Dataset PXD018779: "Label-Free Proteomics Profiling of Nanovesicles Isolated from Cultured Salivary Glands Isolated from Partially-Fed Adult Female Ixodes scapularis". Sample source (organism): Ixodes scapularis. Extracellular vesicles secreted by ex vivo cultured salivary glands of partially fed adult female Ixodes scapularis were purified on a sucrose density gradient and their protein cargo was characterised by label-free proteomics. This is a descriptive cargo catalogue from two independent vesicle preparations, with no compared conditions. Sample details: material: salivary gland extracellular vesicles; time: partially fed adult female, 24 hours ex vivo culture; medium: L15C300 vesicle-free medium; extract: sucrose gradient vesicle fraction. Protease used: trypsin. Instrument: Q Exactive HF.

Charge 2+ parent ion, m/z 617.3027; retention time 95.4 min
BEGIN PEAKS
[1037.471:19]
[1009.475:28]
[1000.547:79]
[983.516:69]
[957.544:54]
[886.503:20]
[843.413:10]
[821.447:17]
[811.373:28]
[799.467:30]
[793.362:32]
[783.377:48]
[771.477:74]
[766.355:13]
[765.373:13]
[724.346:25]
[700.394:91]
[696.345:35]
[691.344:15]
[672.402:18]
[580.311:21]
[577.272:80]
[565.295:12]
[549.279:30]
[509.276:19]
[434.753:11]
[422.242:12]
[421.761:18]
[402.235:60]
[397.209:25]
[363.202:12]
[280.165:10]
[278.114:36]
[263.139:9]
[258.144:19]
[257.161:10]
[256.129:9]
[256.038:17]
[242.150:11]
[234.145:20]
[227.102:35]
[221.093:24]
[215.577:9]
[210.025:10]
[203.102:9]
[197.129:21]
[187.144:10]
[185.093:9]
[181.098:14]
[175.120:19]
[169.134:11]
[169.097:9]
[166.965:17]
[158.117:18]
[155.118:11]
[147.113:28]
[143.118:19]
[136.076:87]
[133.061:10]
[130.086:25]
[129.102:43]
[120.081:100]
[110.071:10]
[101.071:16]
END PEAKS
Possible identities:
1. YGGIFMYPASK (confidence 99%)
Monoisotopic mass: 1232.5900 Da
Precursor error: +0.7 ppm
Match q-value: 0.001
Peak assignments: 120.08 [immonium F], 129.10 [y_1-H2O], 130.09 [y_1-NH3], 136.08 [immonium Y], 147.11 [y_1], 221.09 [b_2], 234.15 [y_2], 256.13 [internal PAS], 278.11 [b_3], 402.24 [y_4], 565.30 [y_5], 696.35 [y_6], 843.41 [y_7]